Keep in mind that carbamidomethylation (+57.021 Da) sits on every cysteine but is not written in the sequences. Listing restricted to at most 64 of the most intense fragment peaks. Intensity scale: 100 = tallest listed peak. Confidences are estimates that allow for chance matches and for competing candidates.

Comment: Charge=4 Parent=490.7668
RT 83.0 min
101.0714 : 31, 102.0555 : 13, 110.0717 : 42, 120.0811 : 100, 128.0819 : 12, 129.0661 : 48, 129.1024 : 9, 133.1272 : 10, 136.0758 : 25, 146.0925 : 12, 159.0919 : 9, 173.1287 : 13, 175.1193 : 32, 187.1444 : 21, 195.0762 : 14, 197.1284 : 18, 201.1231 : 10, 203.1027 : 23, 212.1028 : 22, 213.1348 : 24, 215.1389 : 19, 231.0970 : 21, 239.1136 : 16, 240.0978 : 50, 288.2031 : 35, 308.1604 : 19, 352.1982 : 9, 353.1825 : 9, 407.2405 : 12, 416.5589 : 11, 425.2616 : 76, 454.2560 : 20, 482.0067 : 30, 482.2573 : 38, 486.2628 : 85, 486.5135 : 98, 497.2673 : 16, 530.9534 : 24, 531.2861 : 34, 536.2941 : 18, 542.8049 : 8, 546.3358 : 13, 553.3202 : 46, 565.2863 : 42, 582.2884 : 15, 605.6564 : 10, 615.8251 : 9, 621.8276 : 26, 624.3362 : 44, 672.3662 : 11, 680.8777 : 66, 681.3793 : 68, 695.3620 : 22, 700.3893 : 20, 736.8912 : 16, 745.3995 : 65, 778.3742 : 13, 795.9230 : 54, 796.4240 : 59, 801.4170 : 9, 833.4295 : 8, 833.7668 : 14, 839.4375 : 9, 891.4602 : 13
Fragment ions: 175.12: y1 +R | 288.20: y2 +L | 425.26: y3 +H | 213.13: y3^2 | 553.32: y4 +Q | 700.39: y5 +F | 407.24: y6^2 +I | 542.80: y8^2 +RD | 624.34: y9^2 +Y | 416.56: y9^3 | 680.88: y10^2 +L | 454.26: y10^3 | 745.40: y11^2 +E | 497.27: y11^3 | 795.92: y12^2 +T | 530.95: y12^3 | 536.29: y4-NH3 | 615.83: y9-NH3^2 | 672.37: y10-NH3^2 | 736.89: y11-NH3^2 | 239.11: b2-H2O | 240.10: b2-NH3 | 352.20: b3-H2O | 353.18: b3-NH3 | 582.29: b5-H2O | 565.29: b9-H2O^2 | 621.83: b10-H2O^2 | 101.07: a1 | 486.26: prec-H2O^4 | 486.51: prec-NH3^4 | 187.14: LT-CO internal | 197.13: LT-H2O internal | 203.10: TE-CO internal | 215.14: LT internal | 231.10: TE internal | 102.06: imm E | 110.07: imm H | 120.08: imm F | 136.08: imm Y | 531.29: y12^3+i | 681.38: y10^2+i | 796.42: y12^2+i
Likeliest peptide: QQLTELYRDIFQHLR - high, 99%
Molecular formula: C88H138N26O25
Mass error: +2.8 ppm
Intensity explained: 80%
Bonds covered: 11 of 14
Protein match: Transcription factor NF-E2 45 kDa subunit (NFE2, Q16621)
Protein's organism: Homo sapiens

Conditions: Sampled organism(s): Homo sapiens. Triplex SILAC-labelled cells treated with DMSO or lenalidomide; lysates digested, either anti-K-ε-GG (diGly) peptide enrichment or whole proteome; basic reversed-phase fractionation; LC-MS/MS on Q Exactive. The sample: extract: whole proteome; method: triplex SILAC (light/medium/heavy), basic reversed-phase fractionation, Q Exactive; silac mix: light DMSO, medium lenalidomide 1 uM, heavy lenalidomide 10 uM; fraction: 04. Proteolytic enzyme: trypsin. Ions fragmented via HCD.